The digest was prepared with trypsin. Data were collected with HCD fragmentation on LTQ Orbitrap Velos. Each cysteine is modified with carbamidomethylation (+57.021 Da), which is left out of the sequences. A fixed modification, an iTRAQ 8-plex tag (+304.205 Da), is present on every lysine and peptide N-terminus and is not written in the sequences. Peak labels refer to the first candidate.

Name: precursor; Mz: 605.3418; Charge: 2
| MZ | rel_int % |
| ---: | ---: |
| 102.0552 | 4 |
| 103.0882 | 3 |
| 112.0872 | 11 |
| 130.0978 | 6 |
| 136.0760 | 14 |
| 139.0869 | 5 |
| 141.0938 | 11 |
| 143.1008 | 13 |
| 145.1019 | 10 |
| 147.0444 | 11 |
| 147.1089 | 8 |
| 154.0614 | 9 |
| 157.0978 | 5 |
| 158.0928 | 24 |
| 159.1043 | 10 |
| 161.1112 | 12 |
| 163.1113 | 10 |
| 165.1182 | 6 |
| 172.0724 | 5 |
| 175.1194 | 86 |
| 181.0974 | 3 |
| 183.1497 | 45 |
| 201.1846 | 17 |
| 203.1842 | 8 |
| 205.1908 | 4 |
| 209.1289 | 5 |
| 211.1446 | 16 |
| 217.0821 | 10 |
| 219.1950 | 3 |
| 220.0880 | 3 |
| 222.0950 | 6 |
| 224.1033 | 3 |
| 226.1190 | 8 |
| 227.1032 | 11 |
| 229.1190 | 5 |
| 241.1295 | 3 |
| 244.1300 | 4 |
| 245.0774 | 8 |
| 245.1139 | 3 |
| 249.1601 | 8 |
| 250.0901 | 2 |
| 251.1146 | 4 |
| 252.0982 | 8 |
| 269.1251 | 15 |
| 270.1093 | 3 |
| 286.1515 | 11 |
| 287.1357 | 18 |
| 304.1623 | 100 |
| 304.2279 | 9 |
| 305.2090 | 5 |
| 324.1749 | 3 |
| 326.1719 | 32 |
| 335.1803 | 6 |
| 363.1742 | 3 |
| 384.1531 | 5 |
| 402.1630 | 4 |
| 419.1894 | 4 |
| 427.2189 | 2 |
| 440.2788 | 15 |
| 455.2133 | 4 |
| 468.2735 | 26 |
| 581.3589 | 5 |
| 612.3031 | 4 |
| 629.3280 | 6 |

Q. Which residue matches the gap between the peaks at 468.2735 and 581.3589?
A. The difference is 113.0854, which corresponds to leucine or isoleucine (L/I), residue mass 113.0841.

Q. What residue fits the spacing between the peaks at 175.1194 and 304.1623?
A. Gap: 129.0429 | Match: glutamate (E) | Residue mass: 129.0426

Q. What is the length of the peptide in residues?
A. Its length is 7 residues.

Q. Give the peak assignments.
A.
- 175.1194: y1 +R
- 304.1623: y2 +E
- 419.1894: y3 +D
- 629.3280: y5 +PL
- 468.2735: b1 +Y
- 581.3589: b2 +L
- 158.0928: y1-NH3
- 286.1515: y2-H2O
- 287.1357: y2-NH3
- 402.1630: y3-NH3
- 612.3031: y5-NH3
- 440.2788: a1
- 183.1497: int LP-CO
- 211.1446: int LP
- 217.0821: int DE-CO
- 229.1190: int LD
- 245.0774: int DE
- 326.1719: int PLD
- 455.2133: int PLDE
- 102.0552: imm E
- 112.0872: imm R-NH3
- 136.0760: imm Y
- 305.2090: whole tag

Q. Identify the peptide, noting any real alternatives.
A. YLPLDER
Estimated confidence: 0.99

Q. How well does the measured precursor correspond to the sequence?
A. A theoretical m/z of 605.3427 puts the error at -1.4 ppm.

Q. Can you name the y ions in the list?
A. y1, y2, y3 and y5.

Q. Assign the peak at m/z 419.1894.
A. m/z 419.1894 is due to y3, that is, the last 3 residues (DER), charge 1+.

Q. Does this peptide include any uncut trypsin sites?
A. None.